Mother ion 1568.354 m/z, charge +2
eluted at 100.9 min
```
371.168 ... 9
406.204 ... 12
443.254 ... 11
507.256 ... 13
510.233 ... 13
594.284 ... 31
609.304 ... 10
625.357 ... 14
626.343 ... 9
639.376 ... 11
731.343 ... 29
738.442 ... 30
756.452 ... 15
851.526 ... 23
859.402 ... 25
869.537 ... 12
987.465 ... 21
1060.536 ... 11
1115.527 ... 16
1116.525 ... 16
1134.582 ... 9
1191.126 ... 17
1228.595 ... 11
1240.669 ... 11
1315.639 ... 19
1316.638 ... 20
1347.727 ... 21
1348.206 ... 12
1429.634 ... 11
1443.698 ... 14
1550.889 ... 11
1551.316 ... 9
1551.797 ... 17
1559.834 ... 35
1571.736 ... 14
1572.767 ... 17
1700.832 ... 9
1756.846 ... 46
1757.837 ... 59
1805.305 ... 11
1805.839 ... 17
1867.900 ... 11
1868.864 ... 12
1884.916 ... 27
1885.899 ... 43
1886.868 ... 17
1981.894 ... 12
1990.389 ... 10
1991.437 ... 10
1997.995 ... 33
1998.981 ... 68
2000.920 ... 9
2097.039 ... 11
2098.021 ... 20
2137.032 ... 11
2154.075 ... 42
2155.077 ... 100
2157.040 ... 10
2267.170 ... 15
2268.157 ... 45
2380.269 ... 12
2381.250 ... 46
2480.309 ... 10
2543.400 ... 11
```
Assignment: LTLDLTVLLGVLQGQQQSLQQGAHSTGSSR - secure
PTMs: none
Molecular formula: C133H227N41O46
Calculated monoisotopic mass: 3134.6684 Da
Taxon: Homo sapiens
Order taken from the database: L1-D4, L5-V7, G14-Q15, G22-A23, G27-R30
Marked peaks:
```
371.168 ... 9 [?]
406.204 ... 12 [y4+]
443.254 ... 11 [b4+]
507.256 ... 13 [y5+]
510.233 ... 13 [?]
594.284 ... 31 [y6+]
609.304 ... 10 [?]
625.357 ... 14 [?]
626.343 ... 9 [?]
639.376 ... 11 [b6-H2O+]
731.343 ... 29 [y7+]
738.442 ... 30 [b7-H2O+]
756.452 ... 15 [b7+]
851.526 ... 23 [b8-H2O+]
859.402 ... 25 [y9+]
869.537 ... 12 [b8+]
987.465 ... 21 [y10+]
1060.536 ... 11 [?]
1115.527 ... 16 [y11+]
1116.525 ... 16 [y11+ isotope]
1134.582 ... 9 [?]
1191.126 ... 17 [?]
1228.595 ... 11 [y12+]
1240.669 ... 11 [?]
1315.639 ... 19 [y13+]
1316.638 ... 20 [y13+ isotope]
1347.727 ... 21 [?]
1348.206 ... 12 [?]
1429.634 ... 11 [?]
1443.698 ... 14 [y14+]
1550.889 ... 11 [?]
1551.316 ... 9 [?]
1551.797 ... 17 [?]
1559.834 ... 35 [p-NH3++]
1571.736 ... 14 [y15+]
1572.767 ... 17 [?]
1700.832 ... 9 [?]
1756.846 ... 46 [y17+]
1757.837 ... 59 [y17+ isotope]
1805.305 ... 11 [?]
1805.839 ... 17 [?]
1867.900 ... 11 [y18-NH3+]
1868.864 ... 12 [?]
1884.916 ... 27 [y18+]
1885.899 ... 43 [?]
1886.868 ... 17 [?]
1981.894 ... 12 [?]
1990.389 ... 10 [?]
1991.437 ... 10 [?]
1997.995 ... 33 [y19+]
1998.981 ... 68 [?]
2000.920 ... 9 [?]
2097.039 ... 11 [y20+]
2098.021 ... 20 [?]
2137.032 ... 11 [y21-NH3+]
2154.075 ... 42 [y21+]
2155.077 ... 100 [y21+ isotope]
2157.040 ... 10 [?]
2267.170 ... 15 [y22+]
2268.157 ... 45 [?]
2380.269 ... 12 [y23+]
2381.250 ... 46 [?]
2480.309 ... 10 [?]
2543.400 ... 11 [?]
```

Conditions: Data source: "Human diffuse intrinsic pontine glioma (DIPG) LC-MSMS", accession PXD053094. The specimen is from Homo sapiens. Conditions of this sample: material: anti-Flag immunoprecipitate from whole-cell lysate; extract: Flag affinity pull-down, SDS-PAGE gel bands. Proteolysis was carried out with trypsin. Recorded with HCD fragmentation (instrument: Q Exactive HF).